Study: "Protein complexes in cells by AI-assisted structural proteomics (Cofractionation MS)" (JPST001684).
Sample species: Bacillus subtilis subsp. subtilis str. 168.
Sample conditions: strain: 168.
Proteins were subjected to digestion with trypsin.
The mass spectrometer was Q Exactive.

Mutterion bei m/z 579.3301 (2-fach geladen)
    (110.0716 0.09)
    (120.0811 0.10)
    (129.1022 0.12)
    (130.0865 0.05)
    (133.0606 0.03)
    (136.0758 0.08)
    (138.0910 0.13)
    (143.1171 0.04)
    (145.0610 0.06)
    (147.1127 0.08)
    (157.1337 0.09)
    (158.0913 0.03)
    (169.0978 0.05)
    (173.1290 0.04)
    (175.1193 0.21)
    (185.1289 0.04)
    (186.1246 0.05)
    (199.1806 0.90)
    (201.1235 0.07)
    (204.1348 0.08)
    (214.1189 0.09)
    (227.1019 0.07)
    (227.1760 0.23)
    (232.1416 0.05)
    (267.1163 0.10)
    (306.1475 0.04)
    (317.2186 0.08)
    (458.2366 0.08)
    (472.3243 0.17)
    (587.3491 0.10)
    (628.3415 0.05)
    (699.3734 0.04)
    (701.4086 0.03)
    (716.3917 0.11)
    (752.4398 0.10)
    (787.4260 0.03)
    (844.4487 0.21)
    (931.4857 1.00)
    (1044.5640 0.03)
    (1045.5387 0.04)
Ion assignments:
* 145.0610 = internal-SG
* 157.1337 = internal-AL-CO
* 158.0913 = y1-NH3
* 173.1290 = internal-LS-CO
* 175.1193 = y1
* 185.1289 = internal-AL
* 199.1806 = a2
* 201.1235 = internal-LS
* 227.1760 = b2
* 472.3243 = y4
* 587.3491 = y5
* 699.3734 = y6-NH3
* 716.3917 = y6
* 787.4260 = y7
* 844.4487 = y8
* 931.4857 = y9
* 1044.5640 = y10
Suggested sequence: LLSGAEDALLR, firm, 99%
Mods: none
Molecular formula: C50H88N14O17
Theoretical neutral mass: 1156.6452 Da
Mass error: +0.4 ppm
Matched intensity: 68%
Cleavages seen: 8 of 10
From protein: 6,7-dimethyl-8-ribityllumazine synthase (ribH, P11998)
Protein positions: 30-40
Taxon: Bacillus subtilis
Stretches of unproven order: A8-L10